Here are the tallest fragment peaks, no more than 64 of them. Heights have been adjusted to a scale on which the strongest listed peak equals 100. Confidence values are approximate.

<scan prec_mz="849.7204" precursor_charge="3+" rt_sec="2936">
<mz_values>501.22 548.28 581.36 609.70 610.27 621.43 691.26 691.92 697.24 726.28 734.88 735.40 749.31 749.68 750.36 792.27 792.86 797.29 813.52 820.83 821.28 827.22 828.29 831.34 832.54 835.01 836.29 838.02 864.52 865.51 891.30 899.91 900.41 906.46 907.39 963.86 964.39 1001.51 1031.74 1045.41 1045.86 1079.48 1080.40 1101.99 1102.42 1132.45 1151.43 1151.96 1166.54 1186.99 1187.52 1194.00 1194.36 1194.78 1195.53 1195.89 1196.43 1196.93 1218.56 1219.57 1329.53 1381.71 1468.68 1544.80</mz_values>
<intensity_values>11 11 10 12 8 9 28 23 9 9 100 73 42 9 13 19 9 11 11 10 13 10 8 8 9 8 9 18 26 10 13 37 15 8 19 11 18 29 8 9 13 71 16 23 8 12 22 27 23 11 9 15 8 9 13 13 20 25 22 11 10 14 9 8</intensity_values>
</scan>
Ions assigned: 501.22 y8++, 581.36 y9++, 609.70 y10++, 621.43 y5, 691.26 y11++, 734.88 y12++, 735.40 y6, 749.31 b4, 792.27 y13++, 820.83 y14++, 864.52 y7, 865.51 y7 13C, 899.91 y16++, 907.39 b6, 963.86 b15++, 1001.51 y8, 1045.41 b16++, 1079.48 b8, 1080.40 b8 13C, 1101.99 b17++, 1151.96 b18++, 1166.54 b9, 1186.99 b19++, 1218.56 y10, 1219.57 y10 13C, 1329.53 b10, 1381.71 y11, 1468.68 y12
Call: [TMTpro]-NNTDSAGN[Deamidated]SYGC[Carbamidomethyl]HENYLVAR
Match confidence: high
Modified residues: a TMTpro tag on the N-terminus, deamidation on N8 and carbamidomethylation on C12; Elemental formula: C99[13C]7H160N30[15N]2O39S; Bond coverage: 15 of 19; Protein: Pup--protein ligase (pafA, A0ABY3WNA6); Species: Streptomyces formicae; Measured neutral mass: 2546.139 Da

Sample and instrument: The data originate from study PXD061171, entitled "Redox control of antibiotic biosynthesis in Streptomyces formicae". Sample source (organism): Streptomyces formicae. The protease here was trypsin. Instrument used: Orbitrap Eclipse. Fragmentation used: CID. Fragment m/z values are accurate only to about 0.5.